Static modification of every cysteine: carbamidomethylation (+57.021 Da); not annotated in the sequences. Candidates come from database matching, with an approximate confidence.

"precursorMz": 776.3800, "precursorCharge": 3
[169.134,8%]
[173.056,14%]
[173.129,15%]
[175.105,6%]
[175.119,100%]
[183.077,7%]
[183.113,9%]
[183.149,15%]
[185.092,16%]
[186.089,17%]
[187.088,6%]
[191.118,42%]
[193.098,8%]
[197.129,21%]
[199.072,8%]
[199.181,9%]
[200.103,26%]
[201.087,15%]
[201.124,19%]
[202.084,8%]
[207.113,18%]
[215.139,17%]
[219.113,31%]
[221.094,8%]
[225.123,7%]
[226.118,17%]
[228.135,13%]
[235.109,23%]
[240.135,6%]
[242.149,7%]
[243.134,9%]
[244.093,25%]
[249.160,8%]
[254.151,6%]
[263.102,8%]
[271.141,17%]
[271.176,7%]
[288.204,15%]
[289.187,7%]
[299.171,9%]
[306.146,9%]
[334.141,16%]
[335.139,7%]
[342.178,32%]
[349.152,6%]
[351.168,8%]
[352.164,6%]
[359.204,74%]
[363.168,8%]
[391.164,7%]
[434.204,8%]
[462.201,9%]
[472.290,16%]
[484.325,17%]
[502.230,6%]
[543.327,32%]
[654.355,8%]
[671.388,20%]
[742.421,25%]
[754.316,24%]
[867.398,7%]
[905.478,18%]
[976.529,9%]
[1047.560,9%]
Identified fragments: y(1)+ (175.119); int(EA-H2O) (183.077); int(PS) (185.092); a(2)+ (191.118); int(GY-CO) (193.098); int(AQ) (200.103); int(EA) (201.087); int(AY-CO) (207.113); int(Q(deam)L-CO) (215.139); b(2)+ (219.113); int(GY) (221.094); y(4)-NH3++ (228.135); int(AY) (235.109); int(QI) (242.149); int(Q(deam)L) (243.134); int(DQ) (244.093); int(FD) (263.102); int(AQA) (271.141); int(QIG) (299.171); a(3)+ (306.146); b(3)+ (334.141); y(3)-NH3+ (342.178); y(3)+ (359.204); int(YAQ) (363.168); int(FDQ) (391.164); a(4)+ (434.204); b(4)+ (462.201); y(4)+ (472.290); y(5)+ (543.327); y(6)-NH3+ (654.355); y(6)+ (671.388); y(7)+ (742.421); y(8)+ (905.478); y(9)+ (976.529); y(10)+ (1047.560)
Interpretation: AFDQIGGYGQ(deam)LEAAYAQAIPSR
Chance of being right: 0.80
Alternative assignments: AFDQIGGYGQLEAAYAQAIPSR isolated at M+1 - 0.10
Either deamidation, or the instrument picked a heavier isotope.
Taxon: Homo sapiens; Neutral mass: 2326.118 Da

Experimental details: Organism(s): Homo sapiens. Urinary exosomes isolated from human urine; proteins digested, peptides fractionated for deep proteome analysis; ubiquitin-remnant (K-GG) peptides enriched by immunoprecipitation; LC-MS/MS on Q Exactive. Conditions of this sample: material: urinary exosomes. The peptides result from digestion with trypsin. Dissociation method: HCD.